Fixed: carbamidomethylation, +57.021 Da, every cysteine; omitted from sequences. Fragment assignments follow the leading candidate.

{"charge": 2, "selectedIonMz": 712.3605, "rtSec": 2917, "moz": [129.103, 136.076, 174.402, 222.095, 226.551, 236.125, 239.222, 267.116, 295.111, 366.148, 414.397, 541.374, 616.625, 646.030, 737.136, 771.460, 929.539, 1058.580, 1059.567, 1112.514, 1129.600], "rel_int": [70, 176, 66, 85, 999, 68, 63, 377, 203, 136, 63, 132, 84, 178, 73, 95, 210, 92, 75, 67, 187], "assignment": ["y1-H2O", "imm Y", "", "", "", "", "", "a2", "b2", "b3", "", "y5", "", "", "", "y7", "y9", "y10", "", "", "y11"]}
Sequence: MYAEGTTEPLLAK
Probability correct: 90%
Mods: none
Bonds covered: 5 of 12
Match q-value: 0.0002
Precursor neutral mass: 1422.706 Da
Order taken from the database: M1-Y2, G5-T6, T7-E8, P9-K13

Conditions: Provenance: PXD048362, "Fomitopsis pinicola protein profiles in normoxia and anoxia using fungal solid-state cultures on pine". Sampled organism(s): Fomitopsis pinicola. Digestion enzyme: trypsin. The experiment used Orbitrap Exploris 480 as its mass spectrometer.